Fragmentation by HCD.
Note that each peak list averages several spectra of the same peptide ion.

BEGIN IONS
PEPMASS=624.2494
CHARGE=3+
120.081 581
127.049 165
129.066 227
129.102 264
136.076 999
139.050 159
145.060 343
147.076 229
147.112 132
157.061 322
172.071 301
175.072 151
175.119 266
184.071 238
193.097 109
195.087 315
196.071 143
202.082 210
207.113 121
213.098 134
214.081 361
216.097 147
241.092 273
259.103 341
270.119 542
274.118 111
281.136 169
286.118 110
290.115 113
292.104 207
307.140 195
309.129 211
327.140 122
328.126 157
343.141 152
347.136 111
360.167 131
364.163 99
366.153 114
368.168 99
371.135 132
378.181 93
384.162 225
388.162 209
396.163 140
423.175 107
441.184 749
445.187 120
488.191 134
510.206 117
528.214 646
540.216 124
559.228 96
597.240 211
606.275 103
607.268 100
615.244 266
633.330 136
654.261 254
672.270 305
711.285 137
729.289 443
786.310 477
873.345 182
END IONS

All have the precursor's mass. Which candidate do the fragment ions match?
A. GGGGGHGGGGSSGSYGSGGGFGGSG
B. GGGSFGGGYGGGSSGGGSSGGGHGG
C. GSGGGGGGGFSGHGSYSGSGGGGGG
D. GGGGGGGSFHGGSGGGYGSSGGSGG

B

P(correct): 0.99
Peak labels:
| m/z | ion |
|---|---|
| 270.119 | y3 |
| 327.140 | y4 |
| 384.162 | y5 |
| 441.184 | y6 |
| 528.214 | y7 |
| 615.244 | y8 |
| 672.270 | y9 |
| 729.289 | y10 |
| 786.310 | y11 |
| 873.345 | y12 |
| 172.071 | b3 |
| 259.103 | b4 |
| 309.129 | y4-18 |
| 510.206 | y7-18 |
| 597.240 | y8-18 |
| 654.261 | y9-18 |
| 711.285 | y10-18 |
| 241.092 | b4-18 |
| 388.162 | b5-18 |
| 445.187 | b6-18 |
| 559.228 | b8-18 |
| 127.049 | internal GS-18 |
| 145.060 | internal GS |
| 147.076 | internal SS-28 |
| 157.061 | internal SS-18 |
| 175.072 | internal SS |
| 184.071 | internal GGS-18 |
| 195.087 | internal GH |
| 202.082 | internal GGS |
| 120.081 | imm F |
| 136.076 | imm Y |